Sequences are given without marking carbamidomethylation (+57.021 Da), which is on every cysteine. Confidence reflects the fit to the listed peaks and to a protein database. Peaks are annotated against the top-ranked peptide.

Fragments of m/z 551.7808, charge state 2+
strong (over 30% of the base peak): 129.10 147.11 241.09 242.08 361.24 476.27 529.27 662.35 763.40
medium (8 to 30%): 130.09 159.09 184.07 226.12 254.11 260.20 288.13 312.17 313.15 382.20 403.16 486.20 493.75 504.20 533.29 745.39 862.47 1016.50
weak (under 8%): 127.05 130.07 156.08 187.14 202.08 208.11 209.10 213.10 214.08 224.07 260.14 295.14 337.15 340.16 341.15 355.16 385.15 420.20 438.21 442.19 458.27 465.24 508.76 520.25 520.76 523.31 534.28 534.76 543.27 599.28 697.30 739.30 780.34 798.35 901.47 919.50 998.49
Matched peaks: 147.11 is y1; 260.20 is y2; 361.24 is y3; 476.27 is y4; 662.35 is y5; 763.40 is y6; 382.20 is y6^2; 862.47 is y7; 919.50 is y8; 184.07 is b2; 241.09 is b3; 340.16 is b4; 129.10 is y1-H2O; 130.09 is y1-NH3; 458.27 is y4-H2O; 745.39 is y6-H2O; 901.47 is y8-H2O; 224.07 is b3-NH3; 156.08 is a2; 213.10 is a3; 312.17 is a4; 543.27 is prec-NH3^2; 127.05 is int S(-h2o)G; 208.11 is int S(-h2o)GV-H2O; 226.12 is int S(-h2o)GV; 260.14 is int TW-CO; 288.13 is int TW; 385.15 is int TWD-H2O; 403.16 is int TWD; 159.09 is immonium W
Shortlist:
* NS(-h2o)GVTWDTLK: 0.75

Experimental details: Sampled organism(s): Dicentrarchus labrax. Recorded for this sample: material: blood serum. Proteins were cut into peptides with trypsin. Recorded on Orbitrap Exploris 480.